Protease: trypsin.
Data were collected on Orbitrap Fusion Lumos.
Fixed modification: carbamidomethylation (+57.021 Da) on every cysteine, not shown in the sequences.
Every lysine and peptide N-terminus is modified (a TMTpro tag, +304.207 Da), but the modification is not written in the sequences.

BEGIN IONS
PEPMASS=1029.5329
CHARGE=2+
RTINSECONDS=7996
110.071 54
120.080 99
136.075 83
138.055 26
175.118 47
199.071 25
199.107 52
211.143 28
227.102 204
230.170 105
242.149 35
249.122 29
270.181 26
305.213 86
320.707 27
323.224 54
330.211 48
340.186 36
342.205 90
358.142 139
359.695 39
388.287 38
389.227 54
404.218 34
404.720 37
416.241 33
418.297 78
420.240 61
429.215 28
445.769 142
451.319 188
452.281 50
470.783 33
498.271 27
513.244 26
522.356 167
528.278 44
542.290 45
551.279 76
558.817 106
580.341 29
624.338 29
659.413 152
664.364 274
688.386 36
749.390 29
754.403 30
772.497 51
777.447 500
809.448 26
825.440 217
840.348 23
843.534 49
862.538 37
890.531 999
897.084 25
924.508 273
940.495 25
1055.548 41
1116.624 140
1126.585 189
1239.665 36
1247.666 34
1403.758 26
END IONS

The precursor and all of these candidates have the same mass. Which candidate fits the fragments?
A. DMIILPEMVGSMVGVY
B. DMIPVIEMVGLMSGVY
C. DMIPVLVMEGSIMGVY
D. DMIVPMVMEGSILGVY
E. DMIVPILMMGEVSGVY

Answer: A
b and y ions matched in the spectrum: 8 for A, 3 for B, 3 for C, 3 for D and 3 for E.

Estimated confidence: confident
Fragment assignments: 420.240 b1, 551.279 b2, 664.364 b3, 777.447 b4, 890.531 b5, 1116.624 b7, 1247.666 b8, 1403.758 b10, 862.538 a5, 340.186 int LPE, 358.142 int PEM, 136.075 immonium Y, 305.213 intact tag